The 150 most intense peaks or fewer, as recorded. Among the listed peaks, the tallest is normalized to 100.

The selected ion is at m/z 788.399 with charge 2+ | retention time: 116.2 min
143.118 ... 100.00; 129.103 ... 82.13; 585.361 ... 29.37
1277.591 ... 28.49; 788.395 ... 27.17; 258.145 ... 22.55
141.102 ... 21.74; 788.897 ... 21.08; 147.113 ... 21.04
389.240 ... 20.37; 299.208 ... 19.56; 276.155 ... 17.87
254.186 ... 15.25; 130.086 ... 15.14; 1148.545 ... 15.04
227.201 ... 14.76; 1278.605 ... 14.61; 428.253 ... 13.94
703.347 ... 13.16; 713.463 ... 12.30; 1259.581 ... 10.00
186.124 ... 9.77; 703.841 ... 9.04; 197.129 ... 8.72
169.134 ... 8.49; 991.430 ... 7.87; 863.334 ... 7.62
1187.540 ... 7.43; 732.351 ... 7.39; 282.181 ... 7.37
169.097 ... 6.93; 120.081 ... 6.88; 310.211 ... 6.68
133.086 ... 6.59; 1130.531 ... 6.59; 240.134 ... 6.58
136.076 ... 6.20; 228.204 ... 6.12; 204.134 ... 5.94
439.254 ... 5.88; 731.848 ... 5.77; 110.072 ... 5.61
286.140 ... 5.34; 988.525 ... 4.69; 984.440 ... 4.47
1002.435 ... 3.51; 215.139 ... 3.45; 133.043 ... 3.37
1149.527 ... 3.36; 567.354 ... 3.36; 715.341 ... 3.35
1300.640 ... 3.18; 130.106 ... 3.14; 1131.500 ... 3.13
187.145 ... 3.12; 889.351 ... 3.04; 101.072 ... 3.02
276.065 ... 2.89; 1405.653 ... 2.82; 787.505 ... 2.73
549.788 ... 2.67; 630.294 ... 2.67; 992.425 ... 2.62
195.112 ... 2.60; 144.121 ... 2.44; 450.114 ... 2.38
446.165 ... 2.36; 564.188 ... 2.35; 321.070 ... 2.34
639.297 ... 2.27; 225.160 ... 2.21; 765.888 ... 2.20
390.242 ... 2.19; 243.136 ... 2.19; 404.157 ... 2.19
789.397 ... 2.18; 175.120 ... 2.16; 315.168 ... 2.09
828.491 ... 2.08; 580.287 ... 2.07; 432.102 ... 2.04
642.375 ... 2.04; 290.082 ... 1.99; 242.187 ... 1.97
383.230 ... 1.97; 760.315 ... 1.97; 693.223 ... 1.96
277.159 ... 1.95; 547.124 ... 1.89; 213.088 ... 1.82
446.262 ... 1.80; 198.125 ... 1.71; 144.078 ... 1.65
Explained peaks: {"147.11": "y1+ +K", "276.16": "y2+ +E", "389.24": "y3+ +L", "585.36": "y5+ +PV", "713.46": "y6+ +K", "828.49": "y7+ +D", "988.53": "y8+ +C[Carbamidomethyl]", "1148.55": "y9+ +C[Carbamidomethyl]", "1277.59": "y10+ +E", "639.30": "y10++", "703.35": "y11++ +K", "299.21": "b2+ +[Carbamidomethyl]-LK", "428.25": "b3+ +E", "863.33": "b6+ +C[Carbamidomethyl]C[Carbamidomethyl]D", "991.43": "b7+ +K", "1187.54": "b9+ +PV", "1300.64": "b10+ +L", "715.34": "b11++ +E", "129.10": "y1-H2O+", "130.09": "y1-NH3+", "258.15": "y2-H2O+", "567.35": "y5-H2O+", "1130.53": "y9-H2O+", "1131.50": "y9-NH3+", "1259.58": "y10-H2O+", "630.29": "y10-H2O++", "282.18": "b2-NH3+", "143.12": "a1+", "788.40": "parent++", "169.13": "int. PV-CO", "197.13": "int. PV", "215.14": "int. LE-CO", "243.14": "int. LE", "276.07": "int. C[Carbamidomethyl]D", "290.08": "int. EC[Carbamidomethyl]", "310.21": "int. PVL", "321.07": "int. C[Carbamidomethyl]C[Carbamidomethyl]", "404.16": "int. C[Carbamidomethyl]DK", "432.10": "int. EC[Carbamidomethyl]C[Carbamidomethyl]-H2O", "439.25": "int. PVLE", "450.11": "int. EC[Carbamidomethyl]C[Carbamidomethyl]", "564.19": "int. C[Carbamidomethyl]C[Carbamidomethyl]DK", "133.04": "imm(C(cam))", "130.11": "y1-H2O+ isotope", "144.12": "a1+ isotope", "277.16": "y2+ isotope", "390.24": "y3+ isotope", "788.90": "parent++ isotope", "789.40": "parent++ 2nd isotope", "992.43": "b7+ isotope", "1278.61": "y10+ isotope"}
Rank 1: [Carbamidomethyl]-LKEC[Carbamidomethyl]C[Carbamidomethyl]DKPVLEK
Assignment confidence: more likely than not, 65%
Could also be: LK[Carbamidomethyl]EC[Carbamidomethyl]C[Carbamidomethyl]DKPVLEK, less likely, 5%
Same sequence; the site is what is uncertain.

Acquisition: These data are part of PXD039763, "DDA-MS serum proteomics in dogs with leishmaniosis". Source organism: Canis lupus familiaris. Experimental condition: material: serum; extract: SCX elution 100 mM NH4HCO3. Digestion: trypsin. Instrument used: Q Exactive.